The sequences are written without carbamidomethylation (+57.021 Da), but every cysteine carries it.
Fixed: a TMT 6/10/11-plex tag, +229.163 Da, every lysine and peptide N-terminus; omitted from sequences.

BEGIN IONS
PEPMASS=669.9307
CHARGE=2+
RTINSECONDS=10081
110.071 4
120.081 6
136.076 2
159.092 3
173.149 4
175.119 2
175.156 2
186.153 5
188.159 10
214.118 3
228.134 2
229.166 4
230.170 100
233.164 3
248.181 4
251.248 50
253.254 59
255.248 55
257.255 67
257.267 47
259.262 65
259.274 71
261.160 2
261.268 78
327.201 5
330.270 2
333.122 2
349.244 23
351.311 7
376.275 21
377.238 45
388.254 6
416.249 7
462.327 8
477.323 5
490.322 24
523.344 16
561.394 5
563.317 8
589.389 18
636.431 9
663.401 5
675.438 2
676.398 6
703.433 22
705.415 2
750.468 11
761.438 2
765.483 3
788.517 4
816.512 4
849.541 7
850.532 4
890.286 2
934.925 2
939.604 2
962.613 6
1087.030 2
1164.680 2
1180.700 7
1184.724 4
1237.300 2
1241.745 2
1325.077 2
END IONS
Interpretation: FIVNLFK, about even, 50% or FLVNLFK, about even, 50%
Leucine and isoleucine cannot be told apart here.
Measured neutral mass: 1337.847 Da
Annotated peaks under the best match:
| m/z | ion |
|---|---|
| 376.275 | y1 |
| 523.344 | y2 |
| 636.431 | y3 |
| 750.468 | y4 |
| 849.541 | y5 |
| 962.613 | y6 |
| 377.238 | b1 |
| 490.322 | b2 |
| 589.389 | b3 |
| 703.433 | b4 |
| 816.512 | b5 |
| 349.244 | a1 |
| 462.327 | a2 |
| 561.394 | a3 |
| 675.438 | a4 |
| 788.517 | a5 |
| 327.201 | IVN internal |
| 120.081 | imm(F) |
| 230.170 | intact tag |

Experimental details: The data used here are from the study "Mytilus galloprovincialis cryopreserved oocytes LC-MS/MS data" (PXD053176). The sample material stems from Mytilus galloprovincialis. Experimental condition: material: oocytes; multiplexed conditions: seawater control, DMSO 1.5 M, ethylene glycol 1.5 M, each cryoprotectant with flash freezing or monitored slow freezing; fraction: 8. The protease used was trypsin. MS/MS acquired on LTQ Orbitrap Elite.